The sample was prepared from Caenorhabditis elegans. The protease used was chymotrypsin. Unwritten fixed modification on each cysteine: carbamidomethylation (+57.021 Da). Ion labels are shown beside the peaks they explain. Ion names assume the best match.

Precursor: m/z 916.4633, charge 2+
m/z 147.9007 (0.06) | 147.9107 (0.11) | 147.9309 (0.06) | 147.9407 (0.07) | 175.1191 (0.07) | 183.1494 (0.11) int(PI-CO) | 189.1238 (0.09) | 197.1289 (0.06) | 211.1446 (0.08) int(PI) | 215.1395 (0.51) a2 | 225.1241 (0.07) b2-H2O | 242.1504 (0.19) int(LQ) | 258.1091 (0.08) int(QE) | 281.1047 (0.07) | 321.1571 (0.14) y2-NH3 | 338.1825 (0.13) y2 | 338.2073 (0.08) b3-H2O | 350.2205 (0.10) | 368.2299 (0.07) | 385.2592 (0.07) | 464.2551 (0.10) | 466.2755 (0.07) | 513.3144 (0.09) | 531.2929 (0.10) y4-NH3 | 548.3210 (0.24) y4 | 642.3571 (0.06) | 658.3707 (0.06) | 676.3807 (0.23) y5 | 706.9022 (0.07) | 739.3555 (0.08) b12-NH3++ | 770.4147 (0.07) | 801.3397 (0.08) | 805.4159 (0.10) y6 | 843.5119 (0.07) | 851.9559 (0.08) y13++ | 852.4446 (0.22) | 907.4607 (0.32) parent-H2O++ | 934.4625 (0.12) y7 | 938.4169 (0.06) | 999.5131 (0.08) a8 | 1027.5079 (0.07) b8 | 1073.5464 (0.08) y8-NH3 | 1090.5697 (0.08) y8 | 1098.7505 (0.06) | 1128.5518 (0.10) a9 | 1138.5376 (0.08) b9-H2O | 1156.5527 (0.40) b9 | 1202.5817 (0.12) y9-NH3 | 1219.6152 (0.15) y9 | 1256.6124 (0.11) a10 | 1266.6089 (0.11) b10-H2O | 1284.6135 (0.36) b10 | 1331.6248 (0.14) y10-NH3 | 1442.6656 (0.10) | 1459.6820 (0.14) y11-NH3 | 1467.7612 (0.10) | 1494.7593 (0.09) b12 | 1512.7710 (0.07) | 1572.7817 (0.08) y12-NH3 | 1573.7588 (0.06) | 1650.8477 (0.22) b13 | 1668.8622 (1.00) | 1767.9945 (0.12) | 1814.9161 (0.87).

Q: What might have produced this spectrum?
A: ELLQEEREEQPIRY (confidence 99%)

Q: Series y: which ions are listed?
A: y2, y4, y5, y6, y7, y8, y9 and y13.

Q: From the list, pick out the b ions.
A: b8, b9, b10, b12 and b13.